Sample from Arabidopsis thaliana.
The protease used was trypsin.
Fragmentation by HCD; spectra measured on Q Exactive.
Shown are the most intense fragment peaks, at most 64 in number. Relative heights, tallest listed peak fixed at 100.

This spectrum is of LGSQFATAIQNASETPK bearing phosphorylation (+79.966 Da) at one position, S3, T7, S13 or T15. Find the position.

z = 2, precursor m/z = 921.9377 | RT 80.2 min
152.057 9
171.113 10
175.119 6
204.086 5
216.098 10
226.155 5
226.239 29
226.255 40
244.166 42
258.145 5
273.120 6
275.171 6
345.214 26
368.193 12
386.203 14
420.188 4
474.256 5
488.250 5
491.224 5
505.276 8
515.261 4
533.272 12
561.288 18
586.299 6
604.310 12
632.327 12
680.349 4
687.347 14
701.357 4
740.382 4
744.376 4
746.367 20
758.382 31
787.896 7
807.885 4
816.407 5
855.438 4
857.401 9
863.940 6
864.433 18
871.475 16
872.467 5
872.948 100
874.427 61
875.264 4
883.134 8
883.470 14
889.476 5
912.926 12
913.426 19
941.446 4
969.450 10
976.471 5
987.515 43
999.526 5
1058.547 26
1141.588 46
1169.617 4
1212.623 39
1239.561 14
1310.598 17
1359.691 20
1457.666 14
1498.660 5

Answer: T7 (LGSQFAT[Phospho]AIQNASETPK). A modification at T7 accounts for b4 at 386.203, y11 at 1239.561 and y12 at 1310.598, whereas one at S3 does not. Modification at T7 explains y8 at 874.427, y9 at 987.515 and y10 at 1058.547; modification at S13 does not. When tested against y3 at 345.214, y8 at 874.427 and y9 at 987.515, the placement at T7 holds and the placement at T15 does not.

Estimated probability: 99%
Peak identities:
precursor-H3PO4++	872.948
y8	874.427
y11-H3PO4	1141.588
y9	987.515
y2	244.166
y12-H3PO4	1212.623
b8-H3PO4	758.382
y3	345.214
y10	1058.547
y7	746.367
y13-H3PO4	1359.691
precursor-NH3++	913.426
y5	561.288
y12	1310.598
b9-H3PO4	871.475
b4	386.203
b7-H3PO4	687.347
y11	1239.561
y13	1457.666
b5	533.272
precursor-H2O++	912.926
y6	632.327
b6	604.310
b4-H2O	368.193
b2	171.113
b9	969.450
internal-SQ	216.098
y8-NH3	857.401
a5	505.276
y15-H3PO4++	787.896
b6-H2O	586.299
internal-GSQ	273.120
b10-H3PO4	999.526
b3	258.145
y16-H3PO4++	816.407
y2-H2O	226.155
y4	474.256
b14	1498.660
b5-H2O	515.261
internal-GSQF	420.188
a9	941.446
y13-H3PO4++	680.349
y14-H3PO4++	744.376